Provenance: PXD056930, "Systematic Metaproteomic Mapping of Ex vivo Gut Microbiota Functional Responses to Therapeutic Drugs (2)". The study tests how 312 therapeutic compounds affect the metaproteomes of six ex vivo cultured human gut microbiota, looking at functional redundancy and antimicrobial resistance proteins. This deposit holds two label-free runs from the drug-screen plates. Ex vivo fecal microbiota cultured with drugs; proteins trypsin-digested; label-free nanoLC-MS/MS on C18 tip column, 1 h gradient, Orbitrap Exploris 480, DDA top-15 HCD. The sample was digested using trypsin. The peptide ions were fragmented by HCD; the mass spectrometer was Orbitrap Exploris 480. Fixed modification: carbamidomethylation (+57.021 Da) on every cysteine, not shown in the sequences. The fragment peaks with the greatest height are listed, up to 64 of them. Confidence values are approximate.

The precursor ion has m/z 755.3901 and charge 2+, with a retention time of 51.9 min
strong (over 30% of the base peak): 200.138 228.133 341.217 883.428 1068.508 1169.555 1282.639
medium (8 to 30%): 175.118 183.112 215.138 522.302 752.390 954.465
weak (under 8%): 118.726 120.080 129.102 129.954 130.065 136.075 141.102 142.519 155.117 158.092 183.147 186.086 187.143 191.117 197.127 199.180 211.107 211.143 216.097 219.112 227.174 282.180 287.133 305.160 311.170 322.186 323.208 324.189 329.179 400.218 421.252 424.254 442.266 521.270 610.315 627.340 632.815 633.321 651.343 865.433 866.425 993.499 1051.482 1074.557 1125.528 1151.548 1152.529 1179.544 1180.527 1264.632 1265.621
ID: NLLTNAMTETVFR
Est. probability: 99%
Elemental formula: C65H108N18O21S; Mass error: -0.0 ppm; Intensity explained: 88%; Cleavages seen: 11 of 12; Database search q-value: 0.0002; Observed mass: 1508.766 Da
Assignments: a2+ = 200.138; y10+ = 1169.555; b2+ = 228.133; y9+ = 1068.508; y11+ = 1282.639; y7+ = 883.428; b3+ = 341.217; y8+ = 954.465; y6+ = 752.390; y4+ = 522.302; y1+ = 175.118; int. LT = 215.138; immonium F = 120.080; y5+ = 651.343; y10-NH3+ = 1152.529; y11-NH3+ = 1265.621; y2+ = 322.186; b3-NH3+ = 324.189; b3-H2O+ = 323.208; y9-NH3+ = 1051.482; int. TN = 216.097; int. TNA = 287.133; b4+ = 442.266; y10-H2O+ = 1151.548; y11-H2O+ = 1264.632; y3+ = 421.252; b6+ = 627.340; b4-H2O+ = 424.254; b6-NH3+ = 610.315; int. LT-CO = 187.143; int. LL-CO = 199.180; int. LTN = 329.179; int. LTN-H2O = 311.170; int. LTNA = 400.218; int. NA = 186.086; y2-NH3+ = 305.160; b2-NH3+ = 211.107; int. LL = 227.174; y11-H2O++ iso1 = 633.321; y1-NH3+ = 158.092; y11-H2O++ = 632.815; int. LT-H2O = 197.127